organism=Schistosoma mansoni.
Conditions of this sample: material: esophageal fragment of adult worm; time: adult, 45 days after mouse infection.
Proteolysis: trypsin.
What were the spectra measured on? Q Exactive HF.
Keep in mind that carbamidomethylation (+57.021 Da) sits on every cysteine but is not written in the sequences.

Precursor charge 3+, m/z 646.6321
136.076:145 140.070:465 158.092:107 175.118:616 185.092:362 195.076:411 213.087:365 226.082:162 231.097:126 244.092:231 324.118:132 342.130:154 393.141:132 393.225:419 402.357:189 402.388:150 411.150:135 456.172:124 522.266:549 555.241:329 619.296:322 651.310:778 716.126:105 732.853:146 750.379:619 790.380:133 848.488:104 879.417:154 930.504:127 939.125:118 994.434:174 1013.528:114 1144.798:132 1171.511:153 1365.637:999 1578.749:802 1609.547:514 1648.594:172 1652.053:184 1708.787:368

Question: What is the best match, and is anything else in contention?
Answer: ETENVQSRDEVEEAFR
Conf.: high

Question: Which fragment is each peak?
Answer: y1-NH3 (158.092), y1 (175.118), b2-H2O (213.087), int. EN-H2O (226.082), b2 (231.097), int. EN (244.092), b3-H2O (342.130), y3 (393.225), b4-H2O (456.172), y4 (522.266), b5-H2O (555.241), y10++ (619.296), y5 (651.310), y12++ (732.853), y6 (750.379), y7 (879.417), y8 (994.434), y11 (1365.637), y13 (1578.749)

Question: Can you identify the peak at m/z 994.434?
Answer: m/z 994.434 represents y8, namely the last 8 residues (DEVEEAFR), charge 1+.

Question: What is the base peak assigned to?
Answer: The signal at m/z 1365.637 is annotated y11: the last 11 residues (QSRDEVEEAFR), charge 1+.